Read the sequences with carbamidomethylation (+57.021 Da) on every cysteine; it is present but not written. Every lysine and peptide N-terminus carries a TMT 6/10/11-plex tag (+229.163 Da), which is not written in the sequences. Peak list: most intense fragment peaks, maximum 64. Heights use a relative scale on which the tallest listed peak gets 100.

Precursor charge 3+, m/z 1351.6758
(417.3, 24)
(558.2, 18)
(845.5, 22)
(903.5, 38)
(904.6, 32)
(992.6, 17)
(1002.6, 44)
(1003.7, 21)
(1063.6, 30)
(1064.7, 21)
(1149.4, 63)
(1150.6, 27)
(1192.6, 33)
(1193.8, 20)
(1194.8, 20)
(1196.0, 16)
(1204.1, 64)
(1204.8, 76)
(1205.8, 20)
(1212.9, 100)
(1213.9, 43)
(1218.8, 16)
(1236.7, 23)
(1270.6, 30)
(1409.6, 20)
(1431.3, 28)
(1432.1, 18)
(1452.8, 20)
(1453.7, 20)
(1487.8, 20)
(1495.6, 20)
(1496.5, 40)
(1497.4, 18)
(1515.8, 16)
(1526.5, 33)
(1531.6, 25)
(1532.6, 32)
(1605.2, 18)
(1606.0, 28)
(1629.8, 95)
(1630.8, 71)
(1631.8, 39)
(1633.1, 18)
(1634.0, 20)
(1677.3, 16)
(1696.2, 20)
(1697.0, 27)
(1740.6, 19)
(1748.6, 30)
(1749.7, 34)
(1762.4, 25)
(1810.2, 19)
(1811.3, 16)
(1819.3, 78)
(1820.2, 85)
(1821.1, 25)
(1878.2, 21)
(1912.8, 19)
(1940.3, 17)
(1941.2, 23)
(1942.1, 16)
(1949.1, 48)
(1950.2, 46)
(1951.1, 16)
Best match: AGAEGSSNVFSMFDQTQIQEFKEAFTVIDQNR [90%]
Modified residues: only the fixed ones | Formula: C172[13C]8H276N44[15N]2O58S | Monoisotopic mass: 4051.9991 Da | Bonds covered: 14 of 31 | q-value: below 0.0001 | Protein match: Myosin regulatory light chain 11 (Myl11, P97457)
Ions assigned:
417.3 y3
558.2 b4
845.5 y7
903.5 b8
992.6 y8
1002.6 b9
1003.7 b9 iso1
1063.6 y9
1064.7 y9 iso1
1192.6 y10
1212.9 y18++
1236.7 b11
1270.6 y19++
1409.6 y21++
1431.3 b22++
1452.8 y22++
1495.6 b23++
1526.5 y23++
1531.6 b24++
1605.2 b25++
1629.8 b14
1630.8 b14 iso1
1697.0 y12
1748.6 y28++
1810.2 b29-H2O++
1819.3 b29++
1940.3 b31++

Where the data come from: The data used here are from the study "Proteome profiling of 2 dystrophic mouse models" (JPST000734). Organism: Mus musculus. Sample conditions: strain: C57BL/6 background; material: tibialis anterior muscle; health: mixed: healthy and Duchenne muscular dystrophy models; time: 16 weeks of age; multiplexed genotypes: wild type, mdx, mdx52 (3 mice each). Enzyme used for proteolysis: trypsin. Peptides were fragmented with CID and the spectra were recorded on Q Exactive. MS2 resolution: low (0.5 m/z tolerance).